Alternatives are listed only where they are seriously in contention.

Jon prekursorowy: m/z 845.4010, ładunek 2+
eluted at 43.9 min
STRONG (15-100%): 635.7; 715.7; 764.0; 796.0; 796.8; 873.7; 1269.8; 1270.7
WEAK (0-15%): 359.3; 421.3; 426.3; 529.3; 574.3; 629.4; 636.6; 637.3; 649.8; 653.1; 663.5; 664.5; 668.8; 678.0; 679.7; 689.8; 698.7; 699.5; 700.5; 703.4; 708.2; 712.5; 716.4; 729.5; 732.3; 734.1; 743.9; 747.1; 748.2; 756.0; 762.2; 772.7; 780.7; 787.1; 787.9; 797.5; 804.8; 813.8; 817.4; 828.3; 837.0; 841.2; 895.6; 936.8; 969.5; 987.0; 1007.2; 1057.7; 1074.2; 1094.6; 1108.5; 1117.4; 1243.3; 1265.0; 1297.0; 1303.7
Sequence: MEC[+57.0215]PDALAVESKPSR (prob. 99%)
PTMs: carbamidomethylation on C3
Elemental formula: C69H116N20O25S2
Calculated mass: 1688.7862 Da
Backbone bonds with an ion: 7 of 14
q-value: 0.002
Protein: Isoform 3 of Ligand-dependent corepressor (LCOR, Q96JN0-3)
Residues: 1332-1346
Taxon: Homo sapiens
Precursor neutral mass: 1688.787 Da
Residues the ladder does not order: M1-E2, P4-D5, A6-L7, A8-V9, S11-K12, P13-R15
Peak identities: 359.3 = y3 | 574.3 = y5 | 703.4 = y6 | 873.7 = y8 | 1057.7 = y10 | 1269.8 = y12 | 635.7 = y12++ | 715.7 = y13++ | 421.3 = b3 | 817.4 = b7 | 1303.7 = a12 | 1270.7 = y12 M+1

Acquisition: The sample is from Homo sapiens. Experimental condition: strain: HEK293 Flp-In T-REx; material: centrosome-nucleus complexes; extract: streptavidin pull-down (BioID). Enzymatic digestion was performed using trypsin. Recorded with CID fragmentation (instrument: Orbitrap Fusion). The fragment scans are low resolution (about ±0.5 m/z).